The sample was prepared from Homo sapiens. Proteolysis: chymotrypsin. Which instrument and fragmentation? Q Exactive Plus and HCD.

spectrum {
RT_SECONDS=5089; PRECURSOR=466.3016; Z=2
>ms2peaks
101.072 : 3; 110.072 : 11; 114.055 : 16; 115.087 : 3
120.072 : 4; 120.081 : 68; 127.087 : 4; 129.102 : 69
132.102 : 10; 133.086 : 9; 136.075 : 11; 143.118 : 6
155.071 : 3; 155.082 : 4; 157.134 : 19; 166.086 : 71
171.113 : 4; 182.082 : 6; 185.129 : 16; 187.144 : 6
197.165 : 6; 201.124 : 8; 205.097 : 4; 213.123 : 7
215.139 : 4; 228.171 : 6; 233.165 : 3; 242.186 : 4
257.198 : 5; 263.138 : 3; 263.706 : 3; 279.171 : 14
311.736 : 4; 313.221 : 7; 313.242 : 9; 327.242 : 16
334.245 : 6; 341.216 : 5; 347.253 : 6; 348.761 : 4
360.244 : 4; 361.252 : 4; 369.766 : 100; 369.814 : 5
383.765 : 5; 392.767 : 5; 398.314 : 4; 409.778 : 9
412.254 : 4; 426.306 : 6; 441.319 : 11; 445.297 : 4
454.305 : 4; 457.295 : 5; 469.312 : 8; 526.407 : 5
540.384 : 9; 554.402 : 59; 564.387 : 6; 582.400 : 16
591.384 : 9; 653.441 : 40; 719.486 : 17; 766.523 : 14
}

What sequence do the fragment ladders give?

The neutral mass of the precursor (m/z 466.3016, 2+) is 930.589 Da.

Beginning at water plus a proton (19.018), read the y ions from the C-terminus:
y1 166.086: +147.068 = F
y2 279.171: +113.085 = L/I
y(n) 591.384: +312.213 = a gap consistent with R + R
y(n) 719.486: +128.102 = K
Subtract the last y ion from the whole peptide (MH+): 212.11 = an open gap

Start at 1.007 (a proton) and follow the b series from the N-terminus:
b1 114.055: +113.048 = A with the terminal +42.01
b2 213.123: +99.068 = V
b3 341.216: +128.093 = K
b4 469.312: +128.096 = K
b5 582.400: +113.088 = L/I
b6 653.441: +71.041 = A
b7 766.523: +113.082 = L/I
Between the last b ion and the whole peptide (MH+ - H2O): 147.06 = F

Result: (ac)-AVKKIAIF, 930.590 Da (calculated). Telling L from I takes more than these masses.

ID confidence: very high
Ions assigned:
- b1, 114.055
- immonium F, 120.081
- y1, 166.086
- a2, 185.129
- b2, 213.123
- int. VK, 228.171
- int. KI, 242.186
- int. KK, 257.198
- y2, 279.171
- a3, 313.221
- b3, 341.216
- y6++, 360.244
- b7++, 383.765
- y7++, 409.778
- int. KIAI, 426.306
- a4, 441.319
- p-H2O++, 457.295
- b4, 469.312
- a5, 554.402
- b5-H2O, 564.387
- b5, 582.400
- y5, 591.384
- b6, 653.441
- y6, 719.486
- b7, 766.523